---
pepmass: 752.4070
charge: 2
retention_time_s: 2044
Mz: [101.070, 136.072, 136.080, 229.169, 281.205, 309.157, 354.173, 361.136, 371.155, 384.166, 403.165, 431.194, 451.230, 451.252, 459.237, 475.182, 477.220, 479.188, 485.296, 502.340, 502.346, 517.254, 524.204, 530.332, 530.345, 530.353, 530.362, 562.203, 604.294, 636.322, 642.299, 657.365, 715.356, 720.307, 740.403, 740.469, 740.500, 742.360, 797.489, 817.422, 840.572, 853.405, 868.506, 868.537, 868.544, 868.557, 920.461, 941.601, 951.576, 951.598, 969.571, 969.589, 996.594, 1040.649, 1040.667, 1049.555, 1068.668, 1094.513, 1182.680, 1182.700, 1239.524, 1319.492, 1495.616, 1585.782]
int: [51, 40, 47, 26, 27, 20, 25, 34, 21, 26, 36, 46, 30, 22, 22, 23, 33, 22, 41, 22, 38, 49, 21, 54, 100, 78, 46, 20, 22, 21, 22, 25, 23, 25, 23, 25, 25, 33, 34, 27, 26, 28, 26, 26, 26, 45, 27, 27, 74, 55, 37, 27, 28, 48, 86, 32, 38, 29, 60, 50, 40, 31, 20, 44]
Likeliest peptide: RFILPIGATVNMDG
Match confidence: firm
Modified residues: none
Molecular formula: C67H110N18O19S
Backbone bonds with an ion: 8 of 13
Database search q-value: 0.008
Observed mass: 1502.799 Da
Stretches of unproven order: R1-L4, P5-I6, D13-G14
Peak assignments: {"530.35": "b_4", "740.47": "b_6", "797.49": "b_7", "868.54": "b_8", "969.59": "b_9", "485.30": "b_9²⁺", "1068.67": "b_10", "1182.70": "b_11", "657.37": "b_12²⁺", "951.58": "b_9-H2O", "502.35": "a_4", "941.60": "a_9", "1040.65": "a_10"}

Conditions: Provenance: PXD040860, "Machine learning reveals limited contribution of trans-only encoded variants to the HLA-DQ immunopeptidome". The sample was prepared from Homo sapiens. Conditions of this sample: run type: fraction series; strain: IHW09031; material: HLA-homozygous B lymphoblastoid cells; medium: RPMI with 15% fetal bovine serum and sodium pyruvate; extract: HLA-DQ-bound peptides (SPVL3 antibody affinity eluate); fraction: RP-HPLC fraction 24. Take into account that no protease digestion was applied to these peptides. Spectra from TripleTOF 5600.